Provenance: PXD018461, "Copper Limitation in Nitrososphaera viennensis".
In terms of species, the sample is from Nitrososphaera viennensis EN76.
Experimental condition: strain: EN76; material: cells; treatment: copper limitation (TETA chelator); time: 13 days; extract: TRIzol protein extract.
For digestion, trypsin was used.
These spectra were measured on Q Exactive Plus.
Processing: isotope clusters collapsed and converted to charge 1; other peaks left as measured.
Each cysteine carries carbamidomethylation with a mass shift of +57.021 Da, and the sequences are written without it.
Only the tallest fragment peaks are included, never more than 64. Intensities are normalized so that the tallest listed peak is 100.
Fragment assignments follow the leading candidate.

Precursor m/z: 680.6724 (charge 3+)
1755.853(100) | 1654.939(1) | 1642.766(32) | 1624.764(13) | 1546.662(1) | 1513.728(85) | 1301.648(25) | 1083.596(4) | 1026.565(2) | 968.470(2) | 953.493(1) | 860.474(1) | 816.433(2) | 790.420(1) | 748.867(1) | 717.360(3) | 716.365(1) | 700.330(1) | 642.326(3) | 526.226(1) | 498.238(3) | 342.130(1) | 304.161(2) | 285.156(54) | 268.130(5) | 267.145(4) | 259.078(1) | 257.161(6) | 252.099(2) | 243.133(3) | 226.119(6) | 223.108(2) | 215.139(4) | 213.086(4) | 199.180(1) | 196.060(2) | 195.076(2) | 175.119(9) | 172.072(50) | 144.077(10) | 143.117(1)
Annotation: 175.119 is y1 +R, 304.161 is y2 +E, 1301.648 is y10, 1513.728 is y12 +PD, 1642.766 is y13 +E, 1755.853 is y14 +I, 172.072 is b2 +NG, 285.156 is b3 +I, 790.420 is y6-17, 642.326 is y10-18^2, 700.330 is y11-17^2, 1624.764 is y13-18, 267.145 is b3-18, 268.130 is b3-17, 144.077 is a2, 257.161 is a3, 213.086 is int(PD), 215.139 is int(IE-28), 243.133 is int(IE), 342.130 is int(EPD)
What it could be:
1. NGIIEPDETTYAYLRER - 90%
Elemental formula: C89H138N24O31 | Bond coverage: 7 of 16 | Organism: Nitrososphaera viennensis | Measured neutral mass: 2038.995 Da | Order not fixed by the main ion series: N1-G2, P6-D7, E8-R15